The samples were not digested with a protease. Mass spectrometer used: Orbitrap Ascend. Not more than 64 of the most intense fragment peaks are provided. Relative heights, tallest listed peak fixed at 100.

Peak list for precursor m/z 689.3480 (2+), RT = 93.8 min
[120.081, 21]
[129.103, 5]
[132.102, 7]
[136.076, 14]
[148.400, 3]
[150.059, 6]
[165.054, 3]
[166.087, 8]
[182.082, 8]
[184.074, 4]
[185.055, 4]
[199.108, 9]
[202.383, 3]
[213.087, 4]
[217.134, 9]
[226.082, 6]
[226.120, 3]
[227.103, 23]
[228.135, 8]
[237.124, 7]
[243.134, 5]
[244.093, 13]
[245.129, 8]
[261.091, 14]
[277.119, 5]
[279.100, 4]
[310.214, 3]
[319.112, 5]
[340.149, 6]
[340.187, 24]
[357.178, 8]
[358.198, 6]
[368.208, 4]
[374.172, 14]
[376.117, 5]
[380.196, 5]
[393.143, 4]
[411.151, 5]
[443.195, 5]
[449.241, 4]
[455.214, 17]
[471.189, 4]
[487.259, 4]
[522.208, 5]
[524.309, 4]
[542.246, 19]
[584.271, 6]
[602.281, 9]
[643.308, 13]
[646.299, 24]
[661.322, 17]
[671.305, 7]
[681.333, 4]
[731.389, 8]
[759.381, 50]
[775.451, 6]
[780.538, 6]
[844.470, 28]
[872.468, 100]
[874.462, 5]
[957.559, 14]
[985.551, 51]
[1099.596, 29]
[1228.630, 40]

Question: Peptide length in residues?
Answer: A total of 11 residues.

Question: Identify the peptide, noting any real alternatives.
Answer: REMTQLILNEM
Match probability: 99%

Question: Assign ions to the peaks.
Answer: y1 = 150.06, internal NE-18 = 226.08, internal LN = 228.14, internal NE = 244.09, y2-18 = 261.09, y2 = 279.10, internal LNE = 357.18, y3-17 = 376.12, b6(2+) = 380.20, y3 = 393.14, y5-17 = 602.28, b5 = 646.30, a6 = 731.39, b6 = 759.38, a7 = 844.47, b7 = 872.47, a8 = 957.56, b8 = 985.55, b9 = 1099.60, b10 = 1228.63

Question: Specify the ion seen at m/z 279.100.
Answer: m/z 279.100 is due to y2, that is, the last 2 residues (EM), charge 1+.

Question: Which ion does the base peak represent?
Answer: At m/z 872.468 the ion is b7, which denotes the first 7 residues (REMTQLI), charge 1+.

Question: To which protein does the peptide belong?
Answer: Probable ATP-dependent RNA helicase DDX60-like (DDX60L, Q5H9U9), residues 11 to 21.

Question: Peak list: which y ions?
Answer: y1, y2 and y3.